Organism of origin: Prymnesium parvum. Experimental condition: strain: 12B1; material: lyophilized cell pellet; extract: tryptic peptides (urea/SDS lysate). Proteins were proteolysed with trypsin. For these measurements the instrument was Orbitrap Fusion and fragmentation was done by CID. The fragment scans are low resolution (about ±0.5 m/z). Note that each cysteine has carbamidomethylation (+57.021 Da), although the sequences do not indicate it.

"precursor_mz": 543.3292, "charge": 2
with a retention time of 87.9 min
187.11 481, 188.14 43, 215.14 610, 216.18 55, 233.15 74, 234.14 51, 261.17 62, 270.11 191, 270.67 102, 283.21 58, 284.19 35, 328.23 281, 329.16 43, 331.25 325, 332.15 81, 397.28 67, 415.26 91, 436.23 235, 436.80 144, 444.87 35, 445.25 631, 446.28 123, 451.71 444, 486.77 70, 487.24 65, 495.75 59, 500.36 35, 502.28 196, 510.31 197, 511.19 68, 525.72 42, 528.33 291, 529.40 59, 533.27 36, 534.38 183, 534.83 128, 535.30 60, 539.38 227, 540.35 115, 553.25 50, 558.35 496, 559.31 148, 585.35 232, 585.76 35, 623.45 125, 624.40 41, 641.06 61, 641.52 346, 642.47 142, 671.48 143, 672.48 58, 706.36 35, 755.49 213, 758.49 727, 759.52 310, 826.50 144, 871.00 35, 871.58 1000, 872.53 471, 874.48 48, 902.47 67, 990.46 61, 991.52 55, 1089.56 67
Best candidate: TLISLLNPSK (confident)
Elemental formula: C49H88N12O15; Theoretical neutral mass: 1084.6492 Da; Share of listed intensity explained: 72%; Protein: NAD(P) transhydrogenase, mitochondrial (AB1Y20_001722, A0AB34K939); Precursor neutral mass: 1084.644 Da
Peaks accounted for: a2 (187.11), b2 (215.14), y2 (234.14), y5-H2O++ (270.67), b3 (328.23), y3 (331.25), b4-H2O (397.28), b4 (415.26), y8++ (436.23), y4 (445.25), y4 M+1 (446.28), a5 (500.36), b5-H2O (510.31), b5-H2O M+1 (511.19), b5 (528.33), b5 M+1 (529.40), precursor-H2O++ (534.38), y5 (558.35), y5 M+1 (559.31), b6-H2O (623.45), b6-H2O M+1 (624.40), b6 (641.52), b6 M+1 (642.47), y6 (671.48), y6 M+1 (672.48), b7 (755.49), y7 (758.49), y7 M+1 (759.52), y8 (871.58), y8 M+1 (872.53)